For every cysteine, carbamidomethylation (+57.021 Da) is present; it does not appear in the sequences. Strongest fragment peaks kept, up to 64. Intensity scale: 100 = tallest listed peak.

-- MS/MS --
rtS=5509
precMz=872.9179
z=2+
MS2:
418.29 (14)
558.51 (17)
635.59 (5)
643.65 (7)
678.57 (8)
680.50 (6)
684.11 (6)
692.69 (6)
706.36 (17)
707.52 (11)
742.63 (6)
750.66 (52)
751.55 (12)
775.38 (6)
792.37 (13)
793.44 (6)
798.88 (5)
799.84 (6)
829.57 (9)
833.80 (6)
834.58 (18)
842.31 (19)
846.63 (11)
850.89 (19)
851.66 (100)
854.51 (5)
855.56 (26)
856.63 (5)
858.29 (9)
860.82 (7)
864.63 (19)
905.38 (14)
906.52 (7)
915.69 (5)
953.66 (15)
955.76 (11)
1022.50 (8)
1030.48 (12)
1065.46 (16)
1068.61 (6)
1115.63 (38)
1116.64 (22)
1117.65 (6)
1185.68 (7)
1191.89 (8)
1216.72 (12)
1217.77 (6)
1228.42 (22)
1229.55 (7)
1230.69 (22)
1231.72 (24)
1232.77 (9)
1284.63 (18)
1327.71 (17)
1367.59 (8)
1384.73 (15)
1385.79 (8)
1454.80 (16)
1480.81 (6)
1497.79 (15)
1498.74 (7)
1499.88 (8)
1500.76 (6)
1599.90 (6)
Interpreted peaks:
mz,ion
418.29,y4
680.50,y6
953.66,y8
1068.61,y9
792.37,b6
1065.46,b8
1228.42,b9
1327.71,b10
1384.73,b11
1497.79,b12
775.38,b6-NH3
1367.59,b11-NH3
1480.81,b12-NH3
1229.55,b9+i
1385.79,b11+i
1498.74,b12+i
Leading candidate: (+43.01)-TNFRDDCLYVGITK
Match confidence: 80%
Neutral mass: 1743.821 Da

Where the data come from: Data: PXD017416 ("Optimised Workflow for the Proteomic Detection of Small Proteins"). The sample analysed here came from Bacillus subtilis subsp. subtilis str. 168. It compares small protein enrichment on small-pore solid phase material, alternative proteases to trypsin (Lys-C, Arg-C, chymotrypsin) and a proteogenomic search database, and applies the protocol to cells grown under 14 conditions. Experimental condition: strain: 168 trp+; material: cells; extract: Lys-C digest; method: LTQ Orbitrap Elite, CID. Proteins were proteolysed with trypsin. Spectra were acquired by CID fragmentation. MS2 resolution: low (0.5 m/z tolerance).